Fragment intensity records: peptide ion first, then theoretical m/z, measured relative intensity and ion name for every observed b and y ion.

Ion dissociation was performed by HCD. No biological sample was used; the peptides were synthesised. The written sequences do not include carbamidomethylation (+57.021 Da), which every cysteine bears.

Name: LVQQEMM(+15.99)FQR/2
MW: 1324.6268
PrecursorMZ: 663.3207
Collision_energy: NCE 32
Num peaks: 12
175.119 47 y1
213.160 58 b2
303.178 28 y2
341.218 22 b3
364.665 6 y5^2
450.246 65 y3
557.244 11 y8^2
597.281 40 y4
728.322 63 y5
857.364 73 y6
985.423 100 y7
1113.482 69 y8

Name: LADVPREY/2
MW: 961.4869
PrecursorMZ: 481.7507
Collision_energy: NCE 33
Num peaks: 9
182.081 20 y1
185.128 29 b2
282.642 1 y4^2
300.155 41 b3
467.225 3 y3
564.278 95 y4
663.346 59 y5
778.373 100 y6
849.410 57 y7

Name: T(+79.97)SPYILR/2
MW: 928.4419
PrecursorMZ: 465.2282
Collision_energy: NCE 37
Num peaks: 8
175.119 26 y1
288.203 13 y2
331.205 25 y5^2
374.721 1 y6^2
401.287 29 y3
564.350 100 y4
661.403 44 y5
748.435 26 y6